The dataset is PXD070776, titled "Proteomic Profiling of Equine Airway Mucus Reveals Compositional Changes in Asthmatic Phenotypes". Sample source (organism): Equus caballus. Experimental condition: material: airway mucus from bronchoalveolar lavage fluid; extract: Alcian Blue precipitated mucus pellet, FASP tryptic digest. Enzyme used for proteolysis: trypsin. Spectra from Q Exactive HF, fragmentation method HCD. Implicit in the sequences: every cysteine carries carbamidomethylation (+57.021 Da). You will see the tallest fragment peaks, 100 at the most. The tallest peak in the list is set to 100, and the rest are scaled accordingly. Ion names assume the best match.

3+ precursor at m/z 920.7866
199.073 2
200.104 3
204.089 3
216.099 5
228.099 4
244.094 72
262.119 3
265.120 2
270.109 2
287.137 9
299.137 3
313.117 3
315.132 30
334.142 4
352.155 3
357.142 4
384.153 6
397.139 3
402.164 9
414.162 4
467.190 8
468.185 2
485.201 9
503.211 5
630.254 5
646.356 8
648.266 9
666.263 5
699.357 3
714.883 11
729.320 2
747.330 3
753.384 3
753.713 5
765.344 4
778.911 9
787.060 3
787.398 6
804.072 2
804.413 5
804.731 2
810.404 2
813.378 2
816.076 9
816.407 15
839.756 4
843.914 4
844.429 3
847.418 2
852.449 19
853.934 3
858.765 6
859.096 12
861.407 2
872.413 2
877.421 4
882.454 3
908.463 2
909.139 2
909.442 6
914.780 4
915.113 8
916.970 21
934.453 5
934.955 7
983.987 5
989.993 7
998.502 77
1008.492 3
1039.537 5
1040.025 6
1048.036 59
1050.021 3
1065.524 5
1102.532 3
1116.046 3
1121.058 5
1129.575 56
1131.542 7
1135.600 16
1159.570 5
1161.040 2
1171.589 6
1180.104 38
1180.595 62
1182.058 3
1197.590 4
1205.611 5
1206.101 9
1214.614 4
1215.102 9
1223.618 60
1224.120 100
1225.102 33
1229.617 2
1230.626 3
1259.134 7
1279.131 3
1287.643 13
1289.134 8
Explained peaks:
y10	1135.60
y11^2	646.36
y12^2	714.88
y13^2	778.91
y14^2	852.45
y15^2	916.97
y16^2	998.50
y17^2	1048.04
y18^2	1129.58
y19^2	1180.10
y20^2	1223.62
y21^2	1259.13
y21^3	839.76
y22^2	1287.64
y22^3	858.77
b3	244.09
b4	315.13
b5	402.16
b6	503.21
b8	765.34
b14^2	813.38
y15-17^2	908.46
y16-17^2	989.99
y17-17^2	1039.54
y18-17^2	1121.06
y19-17^2	1171.59
y20-18^2	1214.61
y20-17^2	1215.10
y22-17^2	1279.13
b5-18	384.15
b6-18	485.20
b7-18	648.27
b8-18	747.33
a3	216.10
a4	287.14
parent-18^3	914.78
parent-17^3	915.11
int(AGA)	200.10
int(TY)	265.12
int(STY-18)	334.14
int(STY)	352.16
y22^3+i	859.10
y20^2+i	1224.12
Putative IDs: {"DAGASTYVYEFQHRPSFSSVMRPK": "almost certain"}
Modified residues: none
Theoretical neutral mass: 2759.3126 Da
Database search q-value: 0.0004
Species: Equus caballus
Measured neutral mass: 2759.338 Da